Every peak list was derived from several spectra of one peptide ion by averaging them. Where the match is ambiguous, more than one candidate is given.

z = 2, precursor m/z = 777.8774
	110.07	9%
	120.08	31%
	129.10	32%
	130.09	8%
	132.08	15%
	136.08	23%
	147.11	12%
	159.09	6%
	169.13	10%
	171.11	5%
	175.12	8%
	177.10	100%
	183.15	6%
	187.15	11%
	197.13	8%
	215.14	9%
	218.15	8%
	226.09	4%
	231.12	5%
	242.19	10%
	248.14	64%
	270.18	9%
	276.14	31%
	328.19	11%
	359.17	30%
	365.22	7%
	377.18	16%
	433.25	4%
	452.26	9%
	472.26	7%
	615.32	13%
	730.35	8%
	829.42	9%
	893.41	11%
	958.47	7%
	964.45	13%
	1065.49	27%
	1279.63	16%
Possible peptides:
- (+57.02)-FATITAYDYSFAK	0.99
Modifications: carbamidomethylation on the N-terminus
Chemical formula: C74H103N15O22
Theoretical neutral mass: 1553.7402 Da
Source protein: 3-methyl-2-oxobutanoate hydroxymethyltransferase (panB, P31057)
Location: 19-31
Order taken from the database: F1-A2
Peaks accounted for: {"y1": 147.11, "y2": 218.15, "y3": 365.22, "y4": 452.26, "y5": 615.32, "y6": 730.35, "y7": 893.41, "y8": 964.45, "y9": 1065.49, "y11": 1279.63, "b2": 276.14, "b3": 377.18, "y1-H2O": 129.10, "y1-NH3": 130.09, "b3-H2O": 359.17, "b4-H2O": 472.26, "a1": 177.10, "a2": 248.14, "int. TI-CO": 187.15, "int. TI-H2O": 197.13, "int. TI": 215.14, "imm(F)": 120.08, "imm(Y)": 136.08}

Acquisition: Taxon: Escherichia coli. The spectra were recorded with HCD fragmentation.